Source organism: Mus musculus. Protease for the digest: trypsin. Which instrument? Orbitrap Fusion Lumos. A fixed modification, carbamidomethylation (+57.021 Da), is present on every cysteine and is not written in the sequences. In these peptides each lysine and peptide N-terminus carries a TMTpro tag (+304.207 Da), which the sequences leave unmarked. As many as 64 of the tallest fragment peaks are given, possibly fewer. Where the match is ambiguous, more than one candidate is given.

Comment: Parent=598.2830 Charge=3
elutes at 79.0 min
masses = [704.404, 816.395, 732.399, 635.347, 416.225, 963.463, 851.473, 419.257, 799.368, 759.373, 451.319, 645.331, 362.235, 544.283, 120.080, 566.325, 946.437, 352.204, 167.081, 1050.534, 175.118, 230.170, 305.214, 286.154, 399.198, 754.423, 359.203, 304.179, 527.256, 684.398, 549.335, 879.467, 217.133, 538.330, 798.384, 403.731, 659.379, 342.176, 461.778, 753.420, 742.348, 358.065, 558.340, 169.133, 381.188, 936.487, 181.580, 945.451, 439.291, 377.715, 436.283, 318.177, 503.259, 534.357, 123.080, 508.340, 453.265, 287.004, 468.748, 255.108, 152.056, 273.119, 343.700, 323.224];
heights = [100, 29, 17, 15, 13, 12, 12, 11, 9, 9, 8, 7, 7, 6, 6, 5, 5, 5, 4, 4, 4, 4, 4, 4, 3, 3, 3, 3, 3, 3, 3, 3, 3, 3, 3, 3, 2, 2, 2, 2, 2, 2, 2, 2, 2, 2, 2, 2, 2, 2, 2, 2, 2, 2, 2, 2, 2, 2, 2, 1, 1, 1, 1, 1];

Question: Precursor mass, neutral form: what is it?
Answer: Taking the proton mass 1.00728 off the m/z and then multiplying by 3 gives 1791.827 Da.

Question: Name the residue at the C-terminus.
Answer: It is arginine (R).

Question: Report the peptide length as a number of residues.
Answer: Peptide length = 14 residues.

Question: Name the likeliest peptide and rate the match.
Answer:
1. GGFS[Phospho]PFGNTQGPSR	high, 99%

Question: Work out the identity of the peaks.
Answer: y1 175.118 | y3 359.203 | y4 416.225 | y5 544.283 | y6 645.331 | y7 759.373 | y8 816.395 | y9 963.463 | b1 362.235 | b2 419.257 | b3 566.325 | y3-NH3 342.176 | y4-NH3 399.198 | y5-NH3 527.256 | y7-NH3 742.348 | y8-H2O 798.384 | y8-NH3 799.368 | y9-H2O 945.451 | y9-NH3 946.437 | b4-H3PO4 635.347 | b5-H3PO4 732.399 | b6-H3PO4 879.467 | b7-H3PO4 936.487 | b8-H3PO4 1050.534 | a3 538.330 | internal GNT-H2O 255.108 | internal GNT 273.119 | imm(F) 120.080 | tag ion 305.214

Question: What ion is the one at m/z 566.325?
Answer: m/z 566.325 is b3: the first 3 residues (GGF), charge 1+.